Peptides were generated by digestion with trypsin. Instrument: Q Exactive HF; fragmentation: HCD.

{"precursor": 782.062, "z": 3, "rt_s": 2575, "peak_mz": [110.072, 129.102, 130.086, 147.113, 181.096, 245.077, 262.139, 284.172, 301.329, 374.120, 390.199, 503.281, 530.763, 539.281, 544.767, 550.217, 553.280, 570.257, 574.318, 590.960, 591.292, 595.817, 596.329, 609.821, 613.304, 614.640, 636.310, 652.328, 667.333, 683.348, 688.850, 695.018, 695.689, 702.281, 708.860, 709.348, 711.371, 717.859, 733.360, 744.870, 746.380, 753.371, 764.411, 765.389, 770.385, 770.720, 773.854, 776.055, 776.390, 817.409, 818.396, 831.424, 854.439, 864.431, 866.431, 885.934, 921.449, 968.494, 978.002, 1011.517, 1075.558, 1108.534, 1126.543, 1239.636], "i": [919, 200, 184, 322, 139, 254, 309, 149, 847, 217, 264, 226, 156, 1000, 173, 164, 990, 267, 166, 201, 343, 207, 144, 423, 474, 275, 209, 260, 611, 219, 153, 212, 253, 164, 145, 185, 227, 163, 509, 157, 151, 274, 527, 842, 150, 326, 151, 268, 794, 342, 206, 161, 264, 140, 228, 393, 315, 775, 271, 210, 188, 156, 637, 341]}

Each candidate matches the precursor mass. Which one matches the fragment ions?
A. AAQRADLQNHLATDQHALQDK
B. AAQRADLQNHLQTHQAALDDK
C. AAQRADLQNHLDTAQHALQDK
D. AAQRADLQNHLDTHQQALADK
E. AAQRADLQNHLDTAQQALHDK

Final answer: C, AAQRADLQNHLDTAQHALQDK. Matches among the b and y ions: 20 for A, 11 for B, 23 for C, 14 for D and 17 for E.

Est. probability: 99%
Annotated peaks:
| m/z | ion |
|---|---|
| 147.11 | y1 |
| 262.14 | y2 |
| 390.20 | y3 |
| 503.28 | y4 |
| 574.32 | y5 |
| 711.37 | y6 |
| 1011.52 | y9 |
| 1126.54 | y10 |
| 1239.64 | y11 |
| 688.85 | y12²⁺ |
| 866.43 | y15²⁺ |
| 613.30 | b6 |
| 854.44 | b8 |
| 968.49 | b9 |
| 553.28 | b10²⁺ |
| 609.82 | b11²⁺ |
| 667.33 | b12²⁺ |
| 717.86 | b13²⁺ |
| 753.37 | b14²⁺ |
| 817.41 | b15²⁺ |
| 885.93 | b16²⁺ |
| 921.45 | b17²⁺ |
| 978.00 | b18²⁺ |
| 129.10 | y1-H2O |
| 130.09 | y1-NH3 |
| 1108.53 | y10-H2O |
| 544.77 | b10-NH3²⁺ |
| 708.86 | b13-H2O²⁺ |
| 709.35 | b13-NH3²⁺ |
| 744.87 | b14-NH3²⁺ |
| 776.06 | parent-H2O³⁺ |
| 776.39 | parent-NH3³⁺ |
| 110.07 | immonium H |